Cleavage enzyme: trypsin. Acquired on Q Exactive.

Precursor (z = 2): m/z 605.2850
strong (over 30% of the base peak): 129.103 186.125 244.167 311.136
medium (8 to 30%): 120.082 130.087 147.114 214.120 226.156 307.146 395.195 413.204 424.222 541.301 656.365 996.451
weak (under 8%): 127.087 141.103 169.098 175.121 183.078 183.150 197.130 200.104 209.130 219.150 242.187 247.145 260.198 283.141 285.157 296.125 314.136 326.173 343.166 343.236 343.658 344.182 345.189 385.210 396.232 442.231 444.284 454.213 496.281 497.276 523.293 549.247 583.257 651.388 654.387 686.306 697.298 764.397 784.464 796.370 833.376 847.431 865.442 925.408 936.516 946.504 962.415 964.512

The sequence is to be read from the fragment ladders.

The 2+ precursor at m/z 605.2850 corresponds to a neutral mass of 1208.555 Da.

y fragments, read from the C-terminus, starting with one water and one proton (19.018):
y1 147.114: +128.096 = K
y2 307.146: +160.032 = C(+57.02)
y3 454.213: +147.067 = F
y4 583.257: +129.044 = E
y5 697.298: +114.041 = N
y6 796.370: +99.072 = V
y7 925.408: +129.038 = E
y8 996.451: +71.043 = A
MH+ minus the last y ion: 213.11 = a gap, perhaps G + R, or N + V

b ions: N-terminus first, starting mass one proton (1.007):
b2 214.120: +213.113 = a gap, perhaps G + R, or N + V
b3 285.157: +71.037 = A

Putting the steps together: [213.113 Da]AEVNEFC[Carbamidomethyl]K. This is not a full sequence.

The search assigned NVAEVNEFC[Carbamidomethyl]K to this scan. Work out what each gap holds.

213.113 Da is NV, whose residues add up to 213.111.
Its calculated mass is 1208.550 Da, and the precursor gives 1208.555.

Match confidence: near certain
Assignments:
120.082,imm(F)
129.103,y1-18
130.087,y1-17
147.114,y1
186.125,a2
214.120,b2
285.157,b3
307.146,y2
454.213,y3
583.257,y4
697.298,y5
796.370,y6
925.408,y7
996.451,y8